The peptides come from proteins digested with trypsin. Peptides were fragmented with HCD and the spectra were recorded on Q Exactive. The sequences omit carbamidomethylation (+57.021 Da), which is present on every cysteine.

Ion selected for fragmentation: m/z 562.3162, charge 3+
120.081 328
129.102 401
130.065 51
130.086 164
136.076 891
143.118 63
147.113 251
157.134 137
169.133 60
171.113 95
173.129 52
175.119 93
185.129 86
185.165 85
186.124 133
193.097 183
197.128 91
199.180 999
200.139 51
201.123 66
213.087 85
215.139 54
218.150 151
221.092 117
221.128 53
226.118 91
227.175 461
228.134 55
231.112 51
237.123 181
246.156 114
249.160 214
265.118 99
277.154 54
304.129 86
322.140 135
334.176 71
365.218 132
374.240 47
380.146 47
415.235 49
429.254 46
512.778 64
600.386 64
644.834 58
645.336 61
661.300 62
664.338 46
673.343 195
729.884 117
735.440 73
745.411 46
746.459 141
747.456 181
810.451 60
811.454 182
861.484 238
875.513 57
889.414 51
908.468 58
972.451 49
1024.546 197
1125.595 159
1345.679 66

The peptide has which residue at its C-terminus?
That is lysine (K).

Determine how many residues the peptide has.
Residue count: 15.

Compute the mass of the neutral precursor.
By the relation M = (m/z − 1.00728) × 3, M is 1683.927 Da.

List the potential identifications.
ILIGYTYDGKPVFAK
Confidence: 0.99

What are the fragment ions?
m/z 147.113: y(1)+
m/z 218.150: y(2)+
m/z 365.218: y(3)+
m/z 746.459: y(7)+
m/z 861.484: y(8)+
m/z 1024.546: y(9)+
m/z 512.778: y(9)++
m/z 1125.595: y(10)+
m/z 644.834: y(11)++
m/z 1345.679: y(12)+
m/z 673.343: y(12)++
m/z 729.884: y(13)++
m/z 227.175: b(2)+
m/z 129.102: y(1)-H2O+
m/z 130.086: y(1)-NH3+
m/z 200.139: y(2)-H2O+
m/z 201.123: y(2)-NH3+
m/z 664.338: y(12)-H2O++
m/z 199.180: a(2)+
m/z 143.118: internal IG-CO
m/z 169.133: internal PV-CO
m/z 171.113: internal IG
m/z 186.124: internal GK
m/z 193.097: internal GY-CO
m/z 197.128: internal PV
m/z 221.092: internal GY
m/z 237.123: internal YT-CO
m/z 265.118: internal YT
m/z 304.129: internal GYT-H2O
m/z 322.140: internal GYT
m/z 334.176: internal IGY
m/z 380.146: internal TYD
m/z 415.235: internal PVFA
m/z 120.081: imm. F
m/z 136.076: imm. Y
m/z 645.336: y(11)++ iso1

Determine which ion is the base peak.
The identity of the m/z 199.180 peak is a(2)+: the first 2 residues (IL), charge 1+, minus CO.

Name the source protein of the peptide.
Formate--tetrahydrofolate ligase (fhs, A3DI22, Acetivibrio thermocellus), residues 222 to 236.

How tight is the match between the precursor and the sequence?
The m/z should be 562.3151 in theory, so the error is +1.9 ppm.

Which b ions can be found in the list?
b2.